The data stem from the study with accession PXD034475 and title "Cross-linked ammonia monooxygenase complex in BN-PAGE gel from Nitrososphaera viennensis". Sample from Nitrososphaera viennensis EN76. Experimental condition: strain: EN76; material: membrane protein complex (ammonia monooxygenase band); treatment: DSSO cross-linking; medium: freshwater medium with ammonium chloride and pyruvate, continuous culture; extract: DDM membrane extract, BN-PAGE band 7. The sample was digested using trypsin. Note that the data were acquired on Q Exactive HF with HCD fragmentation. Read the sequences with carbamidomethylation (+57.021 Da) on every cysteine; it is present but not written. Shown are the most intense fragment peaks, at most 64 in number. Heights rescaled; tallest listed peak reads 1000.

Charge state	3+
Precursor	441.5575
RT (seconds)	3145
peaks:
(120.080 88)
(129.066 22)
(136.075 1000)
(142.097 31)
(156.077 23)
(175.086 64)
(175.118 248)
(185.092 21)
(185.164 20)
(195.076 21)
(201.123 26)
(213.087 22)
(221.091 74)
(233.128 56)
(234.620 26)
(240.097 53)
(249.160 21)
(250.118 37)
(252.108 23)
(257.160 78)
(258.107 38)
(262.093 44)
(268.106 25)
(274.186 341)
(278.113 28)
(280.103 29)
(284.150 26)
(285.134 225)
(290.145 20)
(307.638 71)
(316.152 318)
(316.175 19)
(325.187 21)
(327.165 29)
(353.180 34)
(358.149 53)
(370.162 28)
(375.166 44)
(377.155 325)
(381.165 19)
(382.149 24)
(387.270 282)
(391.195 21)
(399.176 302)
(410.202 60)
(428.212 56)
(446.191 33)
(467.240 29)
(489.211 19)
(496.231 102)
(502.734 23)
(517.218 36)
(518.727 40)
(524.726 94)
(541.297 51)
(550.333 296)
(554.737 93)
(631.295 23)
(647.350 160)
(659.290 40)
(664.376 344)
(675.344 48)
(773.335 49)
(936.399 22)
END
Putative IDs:
* FHNPYNYLVR	0.99
PTMs: none
Monoisotopic mass: 1321.6568 Da
Precursor error: -4.6 ppm
Backbone bonds with an ion: 8 of 9
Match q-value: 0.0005
Protein: Putative Patatin-like phospholipase (NVIE_001780, A0A060HL95)
Location: 209-218
Observed mass: 1321.651 Da
Peaks accounted for: 120.080 = imm. F, 136.075 = imm. Y, 175.118 = y1, 250.118 = internal YN-CO, 252.108 = internal HN, 257.160 = y2-NH3, 274.186 = y2, 278.113 = internal YN, 285.134 = b2, 375.166 = internal NPY, 381.165 = b3-H2O, 382.149 = b3-NH3, 387.270 = y3, 391.195 = internal NYL, 399.176 = b3, 489.211 = internal NPYN, 496.231 = b4, 550.333 = y4, 631.295 = a5, 647.350 = y5-NH3, 659.290 = b5, 664.376 = y5, 773.335 = b6, 936.399 = b7